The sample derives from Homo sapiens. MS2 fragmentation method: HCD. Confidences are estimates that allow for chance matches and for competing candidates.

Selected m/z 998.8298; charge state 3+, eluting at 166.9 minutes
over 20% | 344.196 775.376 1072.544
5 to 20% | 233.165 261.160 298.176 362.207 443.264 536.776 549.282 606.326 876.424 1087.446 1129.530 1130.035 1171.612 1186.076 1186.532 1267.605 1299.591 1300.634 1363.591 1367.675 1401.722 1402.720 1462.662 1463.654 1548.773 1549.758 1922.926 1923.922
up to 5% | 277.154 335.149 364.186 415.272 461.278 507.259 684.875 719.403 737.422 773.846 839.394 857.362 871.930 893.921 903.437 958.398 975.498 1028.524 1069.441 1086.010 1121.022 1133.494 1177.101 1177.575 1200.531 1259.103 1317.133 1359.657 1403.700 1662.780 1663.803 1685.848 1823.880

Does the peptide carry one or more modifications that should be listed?
Yes, the peptide has carbamidomethylation on C24.

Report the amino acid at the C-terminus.
R (arginine).

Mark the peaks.
* 335.149 = y2
* 549.282 = y4
* 775.376 = y6
* 876.424 = y7
* 975.498 = y8
* 1072.544 = y9
* 536.776 = y9(2+)
* 1171.612 = y10
* 1548.773 = y13
* 1685.848 = y14
* 1086.010 = y18(2+)
* 1129.530 = y19(2+)
* 1186.076 = y20(2+)
* 1267.605 = y21(2+)
* 1317.133 = y22(2+)
* 1367.675 = y23(2+)
* 261.160 = b2
* 362.207 = b3
* 461.278 = b4
* 737.422 = b6
* 1823.880 = b15
* 1922.926 = b16
* 1121.022 = y19-NH3(2+)
* 1259.103 = y21-NH3(2+)
* 344.196 = b3-H2O
* 443.264 = b4-H2O
* 606.326 = b5-H2O
* 839.394 = b14-NH3(2+)
* 903.437 = b15-H2O(2+)
* 233.165 = a2
* 277.154 = YL internal
* 298.176 = PVT internal
* 364.186 = TVY internal
* 1130.035 = y19(2+) 13C
* 1923.922 = b16 13C

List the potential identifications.
FLTVYLSNNEQHFTEVPVTPETIC[Carbamidomethyl]R
Probability: 99%

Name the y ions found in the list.
y2, y4, y6, y7, y8, y9, y10, y13, y14, y18, y19, y20, y21, y22 and y23.

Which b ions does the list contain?
b2, b3, b4, b6, b15 and b16.